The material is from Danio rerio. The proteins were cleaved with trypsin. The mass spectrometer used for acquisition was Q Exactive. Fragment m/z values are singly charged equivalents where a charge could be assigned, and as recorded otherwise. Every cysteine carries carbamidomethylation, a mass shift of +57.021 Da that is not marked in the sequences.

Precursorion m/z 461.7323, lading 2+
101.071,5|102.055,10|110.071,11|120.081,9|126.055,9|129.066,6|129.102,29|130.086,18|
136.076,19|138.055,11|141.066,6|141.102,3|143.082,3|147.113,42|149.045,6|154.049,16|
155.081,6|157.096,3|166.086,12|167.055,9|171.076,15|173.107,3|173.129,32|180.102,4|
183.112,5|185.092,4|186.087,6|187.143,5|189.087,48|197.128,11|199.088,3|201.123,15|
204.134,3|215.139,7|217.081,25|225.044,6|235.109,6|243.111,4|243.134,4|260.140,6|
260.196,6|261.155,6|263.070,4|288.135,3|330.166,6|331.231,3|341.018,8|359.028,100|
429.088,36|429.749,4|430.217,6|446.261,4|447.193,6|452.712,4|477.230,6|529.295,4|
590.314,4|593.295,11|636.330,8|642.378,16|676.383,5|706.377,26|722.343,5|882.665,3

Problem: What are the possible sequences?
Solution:
* SELM[Oxidation]DAIK - 99%

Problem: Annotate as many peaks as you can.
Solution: y1 at 147.11; y2 at 260.20; y3 at 331.23; y4 at 446.26; y5 at 593.30; y6 at 706.38; b2 at 217.08; b3 at 330.17; y1-H2O at 129.10; y1-NH3 at 130.09; y5-CH4SO at 529.30; y6-CH4SO at 642.38; a2 at 189.09; int LM[Oxidation]DA at 447.19; imm(E) at 102.06